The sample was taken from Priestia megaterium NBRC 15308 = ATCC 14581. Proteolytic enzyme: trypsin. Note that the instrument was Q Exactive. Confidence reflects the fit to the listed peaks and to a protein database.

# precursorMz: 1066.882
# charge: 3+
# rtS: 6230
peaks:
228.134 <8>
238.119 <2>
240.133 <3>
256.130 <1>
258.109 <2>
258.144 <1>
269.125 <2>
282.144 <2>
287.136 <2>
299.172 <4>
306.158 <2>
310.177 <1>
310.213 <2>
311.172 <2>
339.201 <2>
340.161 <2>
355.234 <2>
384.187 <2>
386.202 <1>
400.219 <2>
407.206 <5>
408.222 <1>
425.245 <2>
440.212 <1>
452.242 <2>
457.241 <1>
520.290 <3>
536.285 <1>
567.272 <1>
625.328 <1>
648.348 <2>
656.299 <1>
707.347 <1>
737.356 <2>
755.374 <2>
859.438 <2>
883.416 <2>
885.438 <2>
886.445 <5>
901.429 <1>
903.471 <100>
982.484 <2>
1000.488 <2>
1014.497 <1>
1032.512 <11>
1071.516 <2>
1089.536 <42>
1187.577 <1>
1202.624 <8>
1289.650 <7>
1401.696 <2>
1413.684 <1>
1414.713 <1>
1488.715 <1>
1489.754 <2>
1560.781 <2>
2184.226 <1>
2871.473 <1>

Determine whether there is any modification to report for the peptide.
No, none to report.

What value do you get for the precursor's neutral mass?
Subtract 1.00728 from the m/z and multiply the result by 3: 3197.624 Da.

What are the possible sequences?
NLATGSEVEVGEAVGIIAAQSIGEPGTQLTMR
Confidence in the match: high

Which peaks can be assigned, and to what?
306.158: y2, 407.206: y3, 520.290: y4, 648.348: y5, 903.471: y8, 452.242: y8(2+), 1032.512: y9, 1089.536: y10, 1202.624: y11, 1289.650: y12, 228.134: b2, 299.172: b3, 400.219: b4, 457.241: b5, 901.429: b9, 1000.488: b10, 1413.684: b15, 886.445: y8-NH3, 1014.497: y9-H2O, 1071.516: y10-H2O, 282.144: b3-NH3, 440.212: b5-NH3, 883.416: b9-H2O, 982.484: b10-H2O, 238.119: PGT-H2O internal, 240.133: SIG-H2O internal, 256.130: PGT internal, 258.109: GEA internal, 258.144: SIG internal, 269.125: AQS-H2O internal, 287.136: AQS internal, 355.234: GIIA internal, 384.187: PGTQ internal, 386.202: QSIG internal

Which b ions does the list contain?
b2, b3, b4, b5, b9, b10 and b15.

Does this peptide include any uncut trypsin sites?
No missed cleavages.

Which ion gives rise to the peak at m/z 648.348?
m/z 648.348 is identified as y5, representing the last 5 residues (QLTMR), charge 1+.

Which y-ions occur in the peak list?
y2, y3, y4, y5, y8, y9, y10, y11 and y12.